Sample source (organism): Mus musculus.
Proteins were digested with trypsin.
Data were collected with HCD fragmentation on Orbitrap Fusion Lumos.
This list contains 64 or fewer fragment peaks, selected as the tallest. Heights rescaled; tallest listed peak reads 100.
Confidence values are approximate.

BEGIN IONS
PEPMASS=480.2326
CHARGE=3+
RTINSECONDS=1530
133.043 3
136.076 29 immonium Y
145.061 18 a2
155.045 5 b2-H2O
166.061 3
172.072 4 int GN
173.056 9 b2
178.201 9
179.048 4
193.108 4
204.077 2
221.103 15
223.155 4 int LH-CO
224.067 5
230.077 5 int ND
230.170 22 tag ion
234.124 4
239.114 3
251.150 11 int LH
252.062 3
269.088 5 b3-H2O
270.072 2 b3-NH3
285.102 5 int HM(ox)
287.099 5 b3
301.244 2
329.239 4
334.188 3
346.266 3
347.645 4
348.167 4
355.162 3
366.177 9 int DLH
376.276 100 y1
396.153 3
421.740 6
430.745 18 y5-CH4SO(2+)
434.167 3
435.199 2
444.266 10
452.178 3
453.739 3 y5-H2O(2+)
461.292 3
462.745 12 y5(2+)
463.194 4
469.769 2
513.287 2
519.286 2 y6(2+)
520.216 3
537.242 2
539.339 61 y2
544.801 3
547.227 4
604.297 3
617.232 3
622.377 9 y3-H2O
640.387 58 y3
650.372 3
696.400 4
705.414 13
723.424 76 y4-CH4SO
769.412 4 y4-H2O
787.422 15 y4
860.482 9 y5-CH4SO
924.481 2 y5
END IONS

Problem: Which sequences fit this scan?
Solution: DGNDLHM(ox)TYK(tmt) - 0.99